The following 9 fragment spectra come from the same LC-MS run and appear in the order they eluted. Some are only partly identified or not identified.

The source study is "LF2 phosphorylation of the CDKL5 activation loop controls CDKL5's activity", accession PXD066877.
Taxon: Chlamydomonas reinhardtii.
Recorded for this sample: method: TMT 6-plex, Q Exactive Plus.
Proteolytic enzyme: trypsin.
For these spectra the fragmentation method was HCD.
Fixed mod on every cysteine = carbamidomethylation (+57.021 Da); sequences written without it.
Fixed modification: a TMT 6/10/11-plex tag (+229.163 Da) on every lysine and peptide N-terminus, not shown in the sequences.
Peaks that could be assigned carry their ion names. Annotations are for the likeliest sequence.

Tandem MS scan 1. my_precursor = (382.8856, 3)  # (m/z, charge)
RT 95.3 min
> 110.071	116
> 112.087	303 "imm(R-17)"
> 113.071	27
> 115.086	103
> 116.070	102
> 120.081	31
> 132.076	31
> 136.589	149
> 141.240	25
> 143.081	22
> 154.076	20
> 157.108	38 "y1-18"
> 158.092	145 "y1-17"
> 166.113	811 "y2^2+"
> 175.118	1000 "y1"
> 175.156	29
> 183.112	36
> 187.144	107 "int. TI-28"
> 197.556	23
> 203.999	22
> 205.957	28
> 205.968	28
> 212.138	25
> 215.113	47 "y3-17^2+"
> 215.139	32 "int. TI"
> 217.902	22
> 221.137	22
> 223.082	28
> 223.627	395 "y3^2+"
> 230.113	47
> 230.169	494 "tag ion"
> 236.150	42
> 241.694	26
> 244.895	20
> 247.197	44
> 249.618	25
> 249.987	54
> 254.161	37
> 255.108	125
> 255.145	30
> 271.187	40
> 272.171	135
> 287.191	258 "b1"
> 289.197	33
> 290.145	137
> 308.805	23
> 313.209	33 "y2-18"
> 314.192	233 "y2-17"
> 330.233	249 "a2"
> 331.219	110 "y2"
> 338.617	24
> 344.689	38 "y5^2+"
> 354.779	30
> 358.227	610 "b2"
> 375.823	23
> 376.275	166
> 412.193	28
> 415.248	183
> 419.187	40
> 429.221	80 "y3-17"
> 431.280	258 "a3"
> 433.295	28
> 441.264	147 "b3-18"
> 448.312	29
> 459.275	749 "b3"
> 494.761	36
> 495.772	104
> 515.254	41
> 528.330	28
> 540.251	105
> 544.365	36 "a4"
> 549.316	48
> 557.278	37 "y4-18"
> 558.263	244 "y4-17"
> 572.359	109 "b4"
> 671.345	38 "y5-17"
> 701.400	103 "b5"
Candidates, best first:
- GATIEDRR (confidence 95%)

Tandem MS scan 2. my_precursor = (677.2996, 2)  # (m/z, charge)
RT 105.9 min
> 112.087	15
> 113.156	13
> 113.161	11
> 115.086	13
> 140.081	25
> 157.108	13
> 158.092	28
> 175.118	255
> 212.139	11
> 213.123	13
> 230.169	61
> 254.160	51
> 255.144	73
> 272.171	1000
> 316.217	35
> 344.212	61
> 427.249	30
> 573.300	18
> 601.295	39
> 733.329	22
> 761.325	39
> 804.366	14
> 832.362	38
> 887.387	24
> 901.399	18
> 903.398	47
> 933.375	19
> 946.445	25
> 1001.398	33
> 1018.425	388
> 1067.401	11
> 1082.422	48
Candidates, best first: no reliable match

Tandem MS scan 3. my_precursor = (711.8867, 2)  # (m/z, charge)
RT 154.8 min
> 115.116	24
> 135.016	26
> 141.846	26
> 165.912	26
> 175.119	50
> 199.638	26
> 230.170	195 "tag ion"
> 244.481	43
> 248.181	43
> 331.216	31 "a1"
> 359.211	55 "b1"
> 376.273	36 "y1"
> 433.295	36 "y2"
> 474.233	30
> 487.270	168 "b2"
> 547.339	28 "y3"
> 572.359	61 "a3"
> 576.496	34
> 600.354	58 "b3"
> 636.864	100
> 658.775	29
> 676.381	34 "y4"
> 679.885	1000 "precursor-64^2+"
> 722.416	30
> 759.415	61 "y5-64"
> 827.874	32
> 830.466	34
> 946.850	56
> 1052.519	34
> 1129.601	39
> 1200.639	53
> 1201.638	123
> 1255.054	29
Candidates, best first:
- EQIM[+15.9949]ENGK (confidence 95%)

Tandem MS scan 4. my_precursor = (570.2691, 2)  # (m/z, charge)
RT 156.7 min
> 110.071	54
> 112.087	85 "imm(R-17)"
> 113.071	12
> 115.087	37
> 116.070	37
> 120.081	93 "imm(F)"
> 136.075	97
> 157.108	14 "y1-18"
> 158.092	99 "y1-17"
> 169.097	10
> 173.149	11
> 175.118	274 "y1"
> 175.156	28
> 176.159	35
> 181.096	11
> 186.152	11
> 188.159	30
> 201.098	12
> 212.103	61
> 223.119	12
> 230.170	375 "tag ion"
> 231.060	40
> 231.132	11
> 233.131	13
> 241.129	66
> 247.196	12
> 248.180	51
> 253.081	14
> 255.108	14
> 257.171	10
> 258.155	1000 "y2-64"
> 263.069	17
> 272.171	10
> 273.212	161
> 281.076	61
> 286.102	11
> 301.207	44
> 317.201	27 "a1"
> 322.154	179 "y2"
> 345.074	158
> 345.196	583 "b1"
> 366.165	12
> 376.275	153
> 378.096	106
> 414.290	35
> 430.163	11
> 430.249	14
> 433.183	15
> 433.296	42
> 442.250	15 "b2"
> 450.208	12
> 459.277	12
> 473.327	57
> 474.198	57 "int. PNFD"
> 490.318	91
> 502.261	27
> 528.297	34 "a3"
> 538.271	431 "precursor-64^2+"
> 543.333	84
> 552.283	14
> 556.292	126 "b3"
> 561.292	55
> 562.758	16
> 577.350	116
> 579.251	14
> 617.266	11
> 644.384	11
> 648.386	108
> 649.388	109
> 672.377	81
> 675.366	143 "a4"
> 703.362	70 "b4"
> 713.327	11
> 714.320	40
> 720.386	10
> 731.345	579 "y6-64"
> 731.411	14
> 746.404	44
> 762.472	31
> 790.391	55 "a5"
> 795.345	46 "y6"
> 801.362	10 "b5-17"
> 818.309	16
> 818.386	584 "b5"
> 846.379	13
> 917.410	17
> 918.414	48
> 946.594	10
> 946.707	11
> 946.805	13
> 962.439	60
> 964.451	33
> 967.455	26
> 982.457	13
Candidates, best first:
- DPNFDM[+15.9949]R (confidence 65%)

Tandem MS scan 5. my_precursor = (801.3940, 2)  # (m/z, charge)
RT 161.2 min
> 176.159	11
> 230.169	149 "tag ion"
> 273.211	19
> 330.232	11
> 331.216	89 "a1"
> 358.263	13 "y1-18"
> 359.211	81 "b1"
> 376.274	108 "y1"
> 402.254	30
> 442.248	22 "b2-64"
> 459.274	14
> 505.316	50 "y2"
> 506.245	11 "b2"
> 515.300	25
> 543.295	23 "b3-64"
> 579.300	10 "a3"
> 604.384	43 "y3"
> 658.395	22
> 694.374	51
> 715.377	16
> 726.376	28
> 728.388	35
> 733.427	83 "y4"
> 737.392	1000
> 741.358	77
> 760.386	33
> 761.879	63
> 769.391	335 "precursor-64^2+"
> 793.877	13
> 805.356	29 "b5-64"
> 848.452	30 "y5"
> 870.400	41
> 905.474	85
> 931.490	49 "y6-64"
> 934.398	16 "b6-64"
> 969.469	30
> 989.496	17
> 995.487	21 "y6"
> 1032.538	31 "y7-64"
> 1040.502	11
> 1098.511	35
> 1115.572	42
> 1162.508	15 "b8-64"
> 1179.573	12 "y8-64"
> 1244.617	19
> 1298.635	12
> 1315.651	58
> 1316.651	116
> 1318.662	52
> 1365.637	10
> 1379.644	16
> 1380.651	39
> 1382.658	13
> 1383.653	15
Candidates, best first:
- EM[+15.9949]TM[+15.9949]DEVEK (confidence 99%)

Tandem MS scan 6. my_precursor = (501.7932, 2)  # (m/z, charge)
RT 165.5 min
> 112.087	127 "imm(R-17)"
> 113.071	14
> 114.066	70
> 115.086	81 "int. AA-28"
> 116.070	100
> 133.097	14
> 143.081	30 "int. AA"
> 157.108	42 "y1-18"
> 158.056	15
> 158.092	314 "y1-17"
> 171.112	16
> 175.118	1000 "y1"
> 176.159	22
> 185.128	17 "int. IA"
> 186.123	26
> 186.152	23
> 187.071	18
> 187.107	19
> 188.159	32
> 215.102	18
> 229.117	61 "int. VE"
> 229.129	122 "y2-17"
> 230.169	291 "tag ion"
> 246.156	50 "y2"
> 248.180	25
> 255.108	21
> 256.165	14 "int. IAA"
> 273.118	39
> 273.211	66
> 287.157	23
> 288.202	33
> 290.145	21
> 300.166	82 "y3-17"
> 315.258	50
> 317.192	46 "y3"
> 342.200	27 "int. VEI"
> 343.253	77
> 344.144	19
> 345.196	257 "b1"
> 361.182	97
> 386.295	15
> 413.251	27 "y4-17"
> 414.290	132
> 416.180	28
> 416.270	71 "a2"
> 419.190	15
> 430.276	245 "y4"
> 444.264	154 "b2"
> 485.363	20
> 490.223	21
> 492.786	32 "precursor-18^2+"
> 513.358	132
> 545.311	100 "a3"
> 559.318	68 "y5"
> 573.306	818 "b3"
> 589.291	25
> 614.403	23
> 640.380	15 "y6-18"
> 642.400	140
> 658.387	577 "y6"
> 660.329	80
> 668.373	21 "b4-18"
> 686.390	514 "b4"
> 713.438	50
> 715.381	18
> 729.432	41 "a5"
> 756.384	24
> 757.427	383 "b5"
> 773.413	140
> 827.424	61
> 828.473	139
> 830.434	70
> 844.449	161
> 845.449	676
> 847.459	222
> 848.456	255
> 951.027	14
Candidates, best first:
- DVEIAAR (confidence 90%)

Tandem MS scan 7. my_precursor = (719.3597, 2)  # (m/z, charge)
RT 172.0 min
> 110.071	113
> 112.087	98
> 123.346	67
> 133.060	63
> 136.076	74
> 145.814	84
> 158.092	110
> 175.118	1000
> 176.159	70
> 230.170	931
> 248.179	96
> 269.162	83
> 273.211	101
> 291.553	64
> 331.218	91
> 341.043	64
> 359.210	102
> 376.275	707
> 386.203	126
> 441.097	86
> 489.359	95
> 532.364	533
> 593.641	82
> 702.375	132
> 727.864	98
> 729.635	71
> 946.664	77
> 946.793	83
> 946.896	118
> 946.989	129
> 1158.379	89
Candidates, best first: not identified

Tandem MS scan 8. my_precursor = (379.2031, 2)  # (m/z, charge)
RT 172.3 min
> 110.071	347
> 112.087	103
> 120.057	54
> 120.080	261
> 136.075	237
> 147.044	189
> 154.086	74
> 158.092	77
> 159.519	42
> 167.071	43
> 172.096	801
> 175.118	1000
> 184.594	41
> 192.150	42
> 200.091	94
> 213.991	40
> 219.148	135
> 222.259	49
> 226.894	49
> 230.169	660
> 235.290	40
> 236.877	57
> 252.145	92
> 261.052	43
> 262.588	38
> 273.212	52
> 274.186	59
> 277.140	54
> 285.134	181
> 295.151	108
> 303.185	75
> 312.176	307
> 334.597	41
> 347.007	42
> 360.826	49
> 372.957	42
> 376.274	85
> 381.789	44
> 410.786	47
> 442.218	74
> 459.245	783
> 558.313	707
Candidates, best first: unknown

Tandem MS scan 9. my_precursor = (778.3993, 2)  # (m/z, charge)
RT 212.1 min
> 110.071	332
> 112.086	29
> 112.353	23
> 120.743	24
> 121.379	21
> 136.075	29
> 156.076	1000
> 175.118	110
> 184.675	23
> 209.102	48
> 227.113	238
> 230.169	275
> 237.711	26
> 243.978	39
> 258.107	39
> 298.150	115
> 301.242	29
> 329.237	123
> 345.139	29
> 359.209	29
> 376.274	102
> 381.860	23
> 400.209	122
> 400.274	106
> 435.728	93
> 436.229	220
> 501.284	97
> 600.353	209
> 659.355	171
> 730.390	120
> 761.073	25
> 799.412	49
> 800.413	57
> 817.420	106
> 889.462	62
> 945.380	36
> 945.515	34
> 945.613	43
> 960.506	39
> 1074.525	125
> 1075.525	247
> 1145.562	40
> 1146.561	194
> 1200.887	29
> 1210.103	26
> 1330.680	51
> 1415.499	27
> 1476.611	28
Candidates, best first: not identified